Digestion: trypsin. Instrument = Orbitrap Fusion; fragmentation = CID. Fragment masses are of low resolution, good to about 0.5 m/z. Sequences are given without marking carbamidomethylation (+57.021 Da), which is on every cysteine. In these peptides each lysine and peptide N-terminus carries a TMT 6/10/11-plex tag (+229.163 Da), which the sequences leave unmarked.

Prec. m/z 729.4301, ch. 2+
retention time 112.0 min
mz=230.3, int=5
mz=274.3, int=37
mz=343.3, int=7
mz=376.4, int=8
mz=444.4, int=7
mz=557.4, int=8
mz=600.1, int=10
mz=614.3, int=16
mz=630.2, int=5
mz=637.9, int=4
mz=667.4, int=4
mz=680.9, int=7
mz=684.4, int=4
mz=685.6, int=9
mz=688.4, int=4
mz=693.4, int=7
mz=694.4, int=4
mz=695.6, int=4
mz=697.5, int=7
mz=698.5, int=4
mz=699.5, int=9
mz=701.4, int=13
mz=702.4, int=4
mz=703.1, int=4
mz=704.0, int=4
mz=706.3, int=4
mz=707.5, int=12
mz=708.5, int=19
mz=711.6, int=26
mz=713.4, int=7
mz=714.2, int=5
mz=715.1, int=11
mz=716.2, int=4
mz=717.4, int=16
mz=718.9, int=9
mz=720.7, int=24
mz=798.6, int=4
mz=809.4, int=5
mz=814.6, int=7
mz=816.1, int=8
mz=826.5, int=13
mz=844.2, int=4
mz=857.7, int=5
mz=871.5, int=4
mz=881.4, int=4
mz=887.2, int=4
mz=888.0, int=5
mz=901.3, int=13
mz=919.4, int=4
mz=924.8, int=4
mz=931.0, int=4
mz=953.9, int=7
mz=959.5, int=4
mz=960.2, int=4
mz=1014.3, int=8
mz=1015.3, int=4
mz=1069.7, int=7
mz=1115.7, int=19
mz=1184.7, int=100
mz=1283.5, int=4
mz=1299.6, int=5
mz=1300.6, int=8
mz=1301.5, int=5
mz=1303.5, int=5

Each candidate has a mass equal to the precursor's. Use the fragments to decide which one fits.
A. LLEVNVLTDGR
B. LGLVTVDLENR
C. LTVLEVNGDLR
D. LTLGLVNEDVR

Choose D, LTLGLVNEDVR.

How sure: 0.99
Peak labels:
y2 274.3
y8 901.3
y10 1115.7
b1 343.3
b2 444.4
b3 557.4
b4 614.3
b6 826.5
b8 1069.7
b9 1184.7
b10 1283.5
y6-H2O 713.4
a5 699.5
a6 798.6
parent-H2O 2+ 720.7